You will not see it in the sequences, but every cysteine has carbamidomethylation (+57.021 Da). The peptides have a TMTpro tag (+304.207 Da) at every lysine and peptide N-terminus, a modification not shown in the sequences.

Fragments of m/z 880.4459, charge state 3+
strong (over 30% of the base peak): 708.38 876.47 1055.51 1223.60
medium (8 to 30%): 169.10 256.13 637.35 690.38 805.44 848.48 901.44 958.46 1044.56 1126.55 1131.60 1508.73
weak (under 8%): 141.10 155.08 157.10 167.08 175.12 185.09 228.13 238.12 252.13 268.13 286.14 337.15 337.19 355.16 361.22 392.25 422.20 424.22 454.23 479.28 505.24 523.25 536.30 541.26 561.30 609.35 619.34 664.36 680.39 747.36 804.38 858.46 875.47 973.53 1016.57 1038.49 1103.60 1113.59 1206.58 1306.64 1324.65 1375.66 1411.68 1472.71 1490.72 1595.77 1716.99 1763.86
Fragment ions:
- 175.12: y1+ +R
- 361.22: y3+ +SV
- 561.30: y5+ +AE
- 747.36: y7+ +GE
- 804.38: y8+ +G
- 901.44: y9+ +P
- 958.46: y10+ +G
- 1055.51: y11+ +P
- 1126.55: y12+ +A
- 1223.60: y13+ +P
- 1324.65: y14+ +T
- 1411.68: y15+ +S
- 1508.73: y16+ +P
- 1595.77: y17+ +S
- 1763.86: y19+ +PA
- 392.25: b1+ +S
- 479.28: b2+ +S
- 536.30: b3+ +G
- 637.35: b4+ +T
- 708.38: b5+ +A
- 805.44: b6+ +P
- 876.47: b7+ +A
- 973.53: b8+ +P
- 1044.56: b9+ +A
- 1131.60: b10+ +S
- 1038.49: y11-NH3+
- 1206.58: y13-NH3+
- 1306.64: y14-H2O+
- 1490.72: y16-H2O+
- 619.34: b4-H2O+
- 690.38: b5-H2O+
- 858.46: b7-H2O+
- 1113.59: b10-H2O+
- 609.35: a4+
- 680.39: a5+
- 848.48: a7+
- 1016.57: a9+
- 1103.60: a10+
- 141.10: int AP-CO
- 155.08: int PG
- 157.10: int SP-CO
- 167.08: int SP-H2O
- 169.10: int AP
- 185.09: int SP
- 238.12: int PAS-H2O
- 252.13: int PGP
- 256.13: int PAS
- 268.13: int PST-H2O
- 286.14: int PST
- 337.19: int APAP
- 424.22: int PAPAS
- 454.23: int PSTPA
- 541.26: int PASPST
ID: SSGTAPAPASPSTPAPGPGGEAESVR
Match probability: 99%
Modifications: only the fixed ones | Theoretical neutral mass: 2638.3159 Da | Error: -0.0 ppm | Matched intensity: 96% | Protein match: Spastin (Spast, B2RYN7) | Protein positions: 90-115 | Taxon: Rattus norvegicus | Order not shown by the fragments: G20-E21, A22-E23, S24-V25

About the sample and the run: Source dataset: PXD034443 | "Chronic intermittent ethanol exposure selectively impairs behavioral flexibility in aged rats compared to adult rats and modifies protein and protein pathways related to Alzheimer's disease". The material is from Rattus norvegicus. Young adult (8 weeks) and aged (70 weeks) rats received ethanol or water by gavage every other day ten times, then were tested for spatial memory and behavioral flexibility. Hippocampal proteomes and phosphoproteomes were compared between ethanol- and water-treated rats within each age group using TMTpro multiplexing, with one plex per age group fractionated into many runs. Recorded for this sample: material: hippocampus; time: young adult (8 weeks old at start); tmt mix: ethanol gavage and water gavage rats; fraction: 12. Proteins were subjected to digestion with trypsin. The instrument in this experiment was Q Exactive HF.